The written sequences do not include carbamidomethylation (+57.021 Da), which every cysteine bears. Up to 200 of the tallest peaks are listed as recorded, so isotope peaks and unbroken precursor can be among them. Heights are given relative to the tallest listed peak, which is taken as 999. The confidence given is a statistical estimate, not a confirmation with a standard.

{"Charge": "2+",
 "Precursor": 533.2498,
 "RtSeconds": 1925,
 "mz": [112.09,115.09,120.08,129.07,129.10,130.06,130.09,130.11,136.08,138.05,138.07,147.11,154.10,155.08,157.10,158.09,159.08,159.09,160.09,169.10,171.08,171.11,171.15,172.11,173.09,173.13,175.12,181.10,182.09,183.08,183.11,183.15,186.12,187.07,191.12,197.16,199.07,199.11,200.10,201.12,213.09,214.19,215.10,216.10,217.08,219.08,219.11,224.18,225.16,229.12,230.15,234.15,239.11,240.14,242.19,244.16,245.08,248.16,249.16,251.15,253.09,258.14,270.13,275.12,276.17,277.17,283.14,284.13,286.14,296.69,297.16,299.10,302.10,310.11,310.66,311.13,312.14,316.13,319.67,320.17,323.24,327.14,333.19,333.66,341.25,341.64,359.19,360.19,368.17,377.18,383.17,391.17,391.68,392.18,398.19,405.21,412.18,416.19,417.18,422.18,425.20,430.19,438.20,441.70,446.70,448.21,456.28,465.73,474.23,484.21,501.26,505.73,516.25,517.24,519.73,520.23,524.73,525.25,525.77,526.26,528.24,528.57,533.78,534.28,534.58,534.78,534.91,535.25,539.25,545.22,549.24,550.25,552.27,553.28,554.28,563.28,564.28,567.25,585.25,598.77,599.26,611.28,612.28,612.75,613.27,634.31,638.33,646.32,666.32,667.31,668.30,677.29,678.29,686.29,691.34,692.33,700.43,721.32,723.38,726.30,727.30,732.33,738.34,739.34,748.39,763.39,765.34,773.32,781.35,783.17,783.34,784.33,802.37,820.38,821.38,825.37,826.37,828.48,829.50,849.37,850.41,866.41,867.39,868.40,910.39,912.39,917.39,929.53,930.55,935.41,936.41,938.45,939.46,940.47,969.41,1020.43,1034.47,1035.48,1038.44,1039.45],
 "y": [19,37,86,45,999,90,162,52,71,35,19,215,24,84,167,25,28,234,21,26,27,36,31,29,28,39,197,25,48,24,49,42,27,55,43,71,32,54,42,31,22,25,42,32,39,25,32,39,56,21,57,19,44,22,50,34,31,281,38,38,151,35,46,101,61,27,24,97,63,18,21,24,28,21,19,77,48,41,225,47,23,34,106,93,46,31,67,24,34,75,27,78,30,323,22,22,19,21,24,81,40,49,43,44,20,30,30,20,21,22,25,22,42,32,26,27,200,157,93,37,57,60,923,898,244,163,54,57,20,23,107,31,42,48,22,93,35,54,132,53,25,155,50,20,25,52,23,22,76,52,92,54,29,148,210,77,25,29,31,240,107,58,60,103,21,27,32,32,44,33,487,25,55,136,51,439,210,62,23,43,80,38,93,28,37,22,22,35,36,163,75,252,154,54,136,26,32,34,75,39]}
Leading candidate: QAQADFETR - 90%
Modifications: none; Mass error: -3.4 ppm; Backbone bonds with an ion: 7 of 8; Observed mass: 1064.485 Da; Order taken from the database: Q1-A2
Explained peaks: 112.09 [immonium R-NH3] | 120.08 [immonium F] | 158.09 [y1-NH3] | 172.11 [a2] | 175.12 [y1] | 182.09 [b2-H2O] | 183.08 [b2-NH3] | 200.10 [b2] | 276.17 [y2] | 277.17 [y2 iso1] | 311.13 [b3-NH3] | 405.21 [y3] | 425.20 [y7-NH3^2+] | 524.73 [parent-NH3^2+] | 535.25 [y4-NH3] | 552.27 [y4] | 667.31 [y5] | 721.32 [y6-NH3] | 738.34 [y6] | 773.32 [b7-NH3] | 849.37 [y7-NH3]
Further peaks fit a co-eluting peptide: HDGKEVDEGAWETK (3+, m/z 534.25): 147.11 [y1] | 248.16 [y2] | 253.09 [b2] | 310.11 [b3] | 563.28 [y4] | 567.25 [b5] | 666.32 [b6] | 691.34 [y6] | 781.35 [b7] | 820.38 [y7] | 910.39 [b8] | 935.41 [y8] | 1034.47 [y9]

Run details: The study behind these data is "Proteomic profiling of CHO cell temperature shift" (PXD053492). Source organism: Cricetulus griseus. Sample conditions: strain: CHO-K1 (monoclonal antibody producing); material: cells; medium: SFM-II; treatment: 37 °C (no shift). The digesting enzyme was trypsin. Instrument: Orbitrap Eclipse, HCD.